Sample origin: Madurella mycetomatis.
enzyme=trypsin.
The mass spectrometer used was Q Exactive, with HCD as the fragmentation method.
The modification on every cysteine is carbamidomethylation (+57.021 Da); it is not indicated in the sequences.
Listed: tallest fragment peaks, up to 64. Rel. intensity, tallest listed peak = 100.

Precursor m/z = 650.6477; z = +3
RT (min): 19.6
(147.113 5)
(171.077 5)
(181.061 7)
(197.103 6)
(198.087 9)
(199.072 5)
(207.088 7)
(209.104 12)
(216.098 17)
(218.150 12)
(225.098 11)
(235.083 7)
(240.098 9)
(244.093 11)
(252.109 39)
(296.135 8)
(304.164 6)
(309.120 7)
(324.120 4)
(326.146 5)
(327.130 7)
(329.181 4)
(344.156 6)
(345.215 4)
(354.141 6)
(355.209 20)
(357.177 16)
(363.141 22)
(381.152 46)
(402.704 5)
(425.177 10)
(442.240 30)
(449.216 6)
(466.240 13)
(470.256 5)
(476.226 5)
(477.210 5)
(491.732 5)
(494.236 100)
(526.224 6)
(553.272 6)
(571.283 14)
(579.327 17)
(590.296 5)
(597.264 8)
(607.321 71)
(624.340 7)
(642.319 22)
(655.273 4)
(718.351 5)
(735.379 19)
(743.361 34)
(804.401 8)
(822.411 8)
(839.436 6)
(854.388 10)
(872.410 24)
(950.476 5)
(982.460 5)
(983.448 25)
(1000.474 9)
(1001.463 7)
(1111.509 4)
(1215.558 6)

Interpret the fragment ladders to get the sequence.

The neutral mass calculated from the precursor m/z 650.6477 and charge 3+ is 1948.921 Da.

y ions: C-terminus first, starting mass water plus a proton (19.018):
y1 147.113: +128.095 = K
y2 218.150: +71.037 = A
y3 355.209: +137.059 = H
y4 442.240: +87.031 = S
y5 571.283: +129.043 = E
y6 642.319: +71.036 = A
y7 743.361: +101.042 = T
y8 872.410: +129.049 = E
y9 1000.474: +128.064 = Q
y11 1215.558: +215.084 = a gap, perhaps N + T, or Q + S
Final y -> MH+: 734.37 = an unassigned stretch

The b ladder begins at 1.007 (a proton) and is read from the N-terminus:
b2 252.109: +251.102 = a gap, perhaps H + N
b3 381.152: +129.043 = E
b4 494.236: +113.084 = L/I
b5 607.321: +113.085 = L/I
b6 735.379: +128.058 = Q
b7 822.411: +87.032 = S
b8 950.476: +128.065 = Q

Sequence with mass gaps: [251.102 Da]ELLQSQQETAESHAK. Read L as L or I.

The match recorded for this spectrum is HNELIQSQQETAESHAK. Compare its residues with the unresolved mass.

- HN: calculated 251.102, observed 251.102
Whole peptide: calculated 1948.924 Da, measured 1948.921.

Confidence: 99%
Peak annotations: 147.113 (y1), 218.150 (y2), 355.209 (y3), 442.240 (y4), 571.283 (y5), 642.319 (y6), 743.361 (y7), 872.410 (y8), 1000.474 (y9), 1215.558 (y11), 252.109 (b2), 381.152 (b3), 494.236 (b4), 607.321 (b5), 304.164 (b5++), 735.379 (b6), 822.411 (b7), 950.476 (b8), 553.272 (y5-H2O), 982.460 (y9-H2O), 983.448 (y9-NH3), 491.732 (y9-H2O++), 1111.509 (y10-NH3), 235.083 (b2-NH3), 363.141 (b3-H2O), 476.226 (b4-H2O), 477.210 (b4-NH3), 590.296 (b5-NH3), 718.351 (b6-NH3), 804.401 (b7-H2O), 402.704 (b7-H2O++), 466.240 (a4), 579.327 (a5), 197.103 (int SH-CO), 198.087 (int QS-H2O), 207.088 (int SH-H2O), 209.104 (int HA), 216.098 (int QS), 225.098 (int SH), 244.093 (int NE), 296.135 (int SHA), 326.146 (int QSQ-H2O), 329.181 (int IQS), 344.156 (int QSQ), 354.141 (int ESH), 357.177 (int NEL), 425.177 (int AESH)